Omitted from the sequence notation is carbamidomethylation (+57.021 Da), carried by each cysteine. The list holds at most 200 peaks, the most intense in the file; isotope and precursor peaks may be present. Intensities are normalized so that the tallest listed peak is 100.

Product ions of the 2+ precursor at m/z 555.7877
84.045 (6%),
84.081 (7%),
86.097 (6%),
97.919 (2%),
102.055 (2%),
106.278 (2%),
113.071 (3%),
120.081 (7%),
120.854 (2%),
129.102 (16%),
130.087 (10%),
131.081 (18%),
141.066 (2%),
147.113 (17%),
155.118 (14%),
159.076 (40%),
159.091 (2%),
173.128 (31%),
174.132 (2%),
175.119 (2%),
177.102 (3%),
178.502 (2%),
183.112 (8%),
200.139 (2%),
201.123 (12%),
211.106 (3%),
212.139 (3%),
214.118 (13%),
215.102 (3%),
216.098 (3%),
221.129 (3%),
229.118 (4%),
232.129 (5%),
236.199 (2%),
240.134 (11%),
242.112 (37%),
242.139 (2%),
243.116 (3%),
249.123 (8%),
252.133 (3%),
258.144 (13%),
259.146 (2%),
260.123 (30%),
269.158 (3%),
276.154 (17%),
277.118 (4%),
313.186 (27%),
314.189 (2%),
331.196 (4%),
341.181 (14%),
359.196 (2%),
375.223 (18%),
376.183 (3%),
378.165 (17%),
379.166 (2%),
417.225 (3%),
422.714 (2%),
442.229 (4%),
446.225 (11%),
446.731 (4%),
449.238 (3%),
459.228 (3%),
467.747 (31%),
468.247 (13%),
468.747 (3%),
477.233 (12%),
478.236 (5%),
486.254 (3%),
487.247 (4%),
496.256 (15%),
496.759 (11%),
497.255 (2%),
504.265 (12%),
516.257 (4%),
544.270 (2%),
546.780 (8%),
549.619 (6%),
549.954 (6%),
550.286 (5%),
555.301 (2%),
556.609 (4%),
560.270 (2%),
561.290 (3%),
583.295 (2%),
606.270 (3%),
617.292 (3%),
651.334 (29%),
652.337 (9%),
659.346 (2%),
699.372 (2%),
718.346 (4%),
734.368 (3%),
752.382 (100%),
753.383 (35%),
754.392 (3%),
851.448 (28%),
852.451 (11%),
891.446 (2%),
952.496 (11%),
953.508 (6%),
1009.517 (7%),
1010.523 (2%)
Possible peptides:
1) TGTVTFEVEK, probability 99%
Modifications: none; Chemical formula: C49H79N11O18; Calculated monoisotopic mass: 1109.5605 Da; Mass error: +0.4 ppm; Intensity explained: 80%; Cleavages seen: 9 of 9; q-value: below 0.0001; From protein: Large ribosomal subunit protein uL1 (rplA, A0ABM5M3P5); Position in protein: 142-151; Taxon: Bacillus atrophaeus; Neutral mass: 1109.561 Da
Interpreted peaks: {"84.05": "E-H2O immonium", "84.08": "K-NH3 immonium", "102.06": "E immonium", "120.08": "F immonium", "129.10": "y1-H2O+", "130.09": "y1-NH3+", "131.08": "a2+", "141.07": "b2-H2O+", "147.11": "y1+", "159.08": "b2+", "173.13": "int. TV-CO", "174.13": "int. TV-CO 13C", "183.11": "int. TV-H2O", "201.12": "int. TV", "211.11": "int. EV-H2O", "221.13": "int. TF-CO", "229.12": "int. EV", "232.13": "a3+", "242.11": "b3-H2O+", "243.12": "b3-H2O+ 13C", "249.12": "int. TF", "258.14": "y2-H2O+", "259.15": "y2-H2O+ 13C", "260.12": "b3+", "276.15": "y2+", "277.12": "int. FE", "331.20": "a4+", "341.18": "b4-H2O+", "359.20": "b4+", "375.22": "y3+", "376.18": "int. FEV", "378.17": "int. TFE", "379.17": "int. TFE 13C", "417.23": "y7-H2O++", "442.23": "b5-H2O+", "449.24": "int. TVTF", "467.75": "y8-H2O++", "468.25": "y8-H2O++ 13C", "468.75": "y8-H2O++ 13C2", "477.23": "int. VTFE", "478.24": "int. VTFE 13C", "486.25": "y4-H2O+", "496.26": "y9-H2O++", "496.76": "y9-H2O++ 13C", "504.27": "y4+", "546.78": "prec-H2O++", "651.33": "y5+", "652.34": "y5+ 13C", "718.35": "b7-H2O+", "734.37": "y6-H2O+", "752.38": "y6+", "753.38": "y6+ 13C", "754.39": "y6+ 13C2", "851.45": "y7+", "852.45": "y7+ 13C", "952.50": "y8+", "953.51": "y8+ 13C", "1009.52": "y9+", "1010.52": "y9+ 13C"}

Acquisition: Sample organism: Bacillus atrophaeus ATCC 9372. Recorded for this sample: strain: ATCC 9372; material: spores; extract: SDS-PAGE single band, trypsin digest. The enzyme used for digestion was trypsin. Recorded on Q Exactive HF.